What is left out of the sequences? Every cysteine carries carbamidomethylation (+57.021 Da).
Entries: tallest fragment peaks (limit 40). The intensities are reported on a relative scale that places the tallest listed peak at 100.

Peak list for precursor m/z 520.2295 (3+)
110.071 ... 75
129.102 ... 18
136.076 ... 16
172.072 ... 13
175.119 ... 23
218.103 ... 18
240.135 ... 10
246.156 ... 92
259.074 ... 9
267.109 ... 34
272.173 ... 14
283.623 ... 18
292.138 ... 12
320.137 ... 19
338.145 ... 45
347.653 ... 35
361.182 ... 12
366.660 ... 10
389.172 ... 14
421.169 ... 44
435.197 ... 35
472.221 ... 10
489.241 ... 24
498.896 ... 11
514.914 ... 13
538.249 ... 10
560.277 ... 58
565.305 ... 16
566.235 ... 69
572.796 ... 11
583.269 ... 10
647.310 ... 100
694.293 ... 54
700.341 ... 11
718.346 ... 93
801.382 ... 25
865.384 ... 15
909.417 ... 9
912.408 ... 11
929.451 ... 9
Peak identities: 647.310: y6; 718.346: y7; 246.156: y2; 110.071: immonium H; 566.235: b5; 560.277: y5; 694.293: b6; 338.145: b3; 421.169: b7^2; 435.197: b4; 347.653: b6^2; 267.109: b2; 801.382: y8-64; 489.241: y4; 175.119: y1; 320.137: b3-18; 218.103: b4^2; 283.623: b5^2; 865.384: y8; 361.182: y3; 700.341: y7-18; 498.896: precursor-64^3
Plausible peptides:
  HEAPMQM[Oxidation]ASAQDAR (99%)
Elemental formula: C61H99N21O23S2; Explained intensity: 81%; Backbone bonds with an ion: 12 of 13; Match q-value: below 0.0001

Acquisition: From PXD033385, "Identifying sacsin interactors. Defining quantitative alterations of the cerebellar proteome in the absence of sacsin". The study covers Homo sapiens and Mus musculus. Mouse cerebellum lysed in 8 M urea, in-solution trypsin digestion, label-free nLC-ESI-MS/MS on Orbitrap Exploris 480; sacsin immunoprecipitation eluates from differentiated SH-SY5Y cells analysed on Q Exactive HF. Experimental condition: strain: C57BL/6; material: cerebellum; genotype: wild type; extract: whole tissue lysate (8 M urea); method: Orbitrap Exploris 480. Digest: trypsin. Fragmentation used: HCD.